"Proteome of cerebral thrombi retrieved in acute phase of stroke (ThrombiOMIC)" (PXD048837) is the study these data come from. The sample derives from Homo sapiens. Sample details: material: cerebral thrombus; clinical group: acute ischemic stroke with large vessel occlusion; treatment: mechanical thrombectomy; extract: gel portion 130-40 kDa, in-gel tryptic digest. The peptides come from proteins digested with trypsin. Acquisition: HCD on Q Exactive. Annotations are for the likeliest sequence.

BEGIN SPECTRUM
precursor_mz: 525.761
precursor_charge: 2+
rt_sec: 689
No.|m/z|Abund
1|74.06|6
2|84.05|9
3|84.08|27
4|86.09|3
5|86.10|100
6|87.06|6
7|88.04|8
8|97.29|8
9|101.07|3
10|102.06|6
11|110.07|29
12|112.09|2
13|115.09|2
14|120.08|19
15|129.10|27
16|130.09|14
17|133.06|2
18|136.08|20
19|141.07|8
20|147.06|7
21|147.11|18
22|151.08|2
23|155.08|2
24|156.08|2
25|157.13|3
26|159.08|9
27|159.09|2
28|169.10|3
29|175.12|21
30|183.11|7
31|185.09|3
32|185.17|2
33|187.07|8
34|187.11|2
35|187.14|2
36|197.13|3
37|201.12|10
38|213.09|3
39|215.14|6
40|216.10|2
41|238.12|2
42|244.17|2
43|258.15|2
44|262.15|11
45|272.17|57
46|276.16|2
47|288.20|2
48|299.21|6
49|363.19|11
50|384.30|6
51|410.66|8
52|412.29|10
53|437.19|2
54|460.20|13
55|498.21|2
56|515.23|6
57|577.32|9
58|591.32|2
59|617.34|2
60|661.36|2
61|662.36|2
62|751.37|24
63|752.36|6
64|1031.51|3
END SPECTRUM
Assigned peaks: 147.11 = y1 +K, 276.16 = y2 +E, 363.19 = y3 +S, 577.32 = y5 +TL, 751.37 = y6 +C(pam), 187.07 = b2 +AD, 129.10 = y1-H2O, 130.09 = y1-NH3, 258.15 = y2-H2O, 159.08 = a2, 74.06 = imm T, 84.05 = imm E-H2O, 84.08 = imm K-NH3, 86.10 = imm L/I, 88.04 = imm D, 102.06 = imm E
Leading candidate: ADIC(pam)TLSEK, 0.99
Share of listed intensity explained: 46%
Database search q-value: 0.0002
Source protein: Albumin (ALB, P02768)
Species: Homo sapiens
Termini: one end was not made by the enzyme